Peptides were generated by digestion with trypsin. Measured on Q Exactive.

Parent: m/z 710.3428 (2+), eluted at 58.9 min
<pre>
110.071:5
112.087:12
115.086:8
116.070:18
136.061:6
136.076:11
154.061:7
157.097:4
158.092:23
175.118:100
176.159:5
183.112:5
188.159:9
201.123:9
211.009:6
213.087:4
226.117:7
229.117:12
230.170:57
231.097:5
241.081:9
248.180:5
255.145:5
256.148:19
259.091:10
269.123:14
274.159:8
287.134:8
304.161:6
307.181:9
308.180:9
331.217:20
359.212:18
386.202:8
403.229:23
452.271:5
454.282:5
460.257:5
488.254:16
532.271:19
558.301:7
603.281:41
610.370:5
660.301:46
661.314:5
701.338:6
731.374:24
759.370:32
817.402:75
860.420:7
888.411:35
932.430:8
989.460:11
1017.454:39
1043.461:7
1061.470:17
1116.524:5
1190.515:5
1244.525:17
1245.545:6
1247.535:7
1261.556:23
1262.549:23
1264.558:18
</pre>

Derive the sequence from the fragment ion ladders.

Precursor m/z 710.3428, charge 2+, neutral mass 1418.671 Da.

y ladder, starting at 19.018 for water plus a proton, read from the C-terminus:
y1 175.118: +156.100 = R
y2 304.161: +129.043 = E
y3 403.229: +99.068 = V
y4 532.271: +129.042 = E
y5 661.314: +129.043 = E
y(n) 817.402: +156.088 = a gap, perhaps R, or G + V
y(n) 932.430: +115.028 = D
y(n) 1061.470: +129.040 = E
Spacing between the final y ion and MH+: 358.21 = E with the terminal +229.16

b fragments, read from the N-terminus, starting with one proton (1.007):
b1 359.212: +358.205 = E with the terminal +229.16
b2 488.254: +129.042 = E
b3 603.281: +115.027 = D
b4 660.301: +57.020 = G
b5 759.370: +99.069 = V
b6 888.411: +129.041 = E
b7 1017.454: +129.043 = E
b8 1116.524: +99.070 = V
From the end of the b ladder to the whole peptide (MH+, less water): 285.14 = a gap, perhaps E + R, or V + W

The spectrum matches (tmt)-EEDGVEEVER, whose calculated mass is 1418.673 Da.

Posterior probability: 0.99
Interpreted peaks: y1 at 175.118, y7 at 817.402, tag ion at 230.170, b4 at 660.301, b3 at 603.281, b7 at 1017.454, b6 at 888.411, b5 at 759.370, a5 at 731.374, y3 at 403.229, y1-NH3 at 158.092, a1 at 331.217, y4 at 532.271, b1 at 359.212, y9 at 1061.470, b2 at 488.254, imm(R-NH3) at 112.087, internal VE at 229.117, a7 at 989.460, internal EE at 259.091, internal EE-H2O at 241.081, internal VE-CO at 201.123, y8 at 932.430, y2-NH3 at 287.134, y3-NH3 at 386.202, y9-H2O at 1043.461, a6 at 860.420, y2 at 304.161, prec-H2O²⁺ at 701.338, b8 at 1116.524, internal EE-CO at 231.097, y5 at 661.314, a2 at 460.257, internal GV at 157.097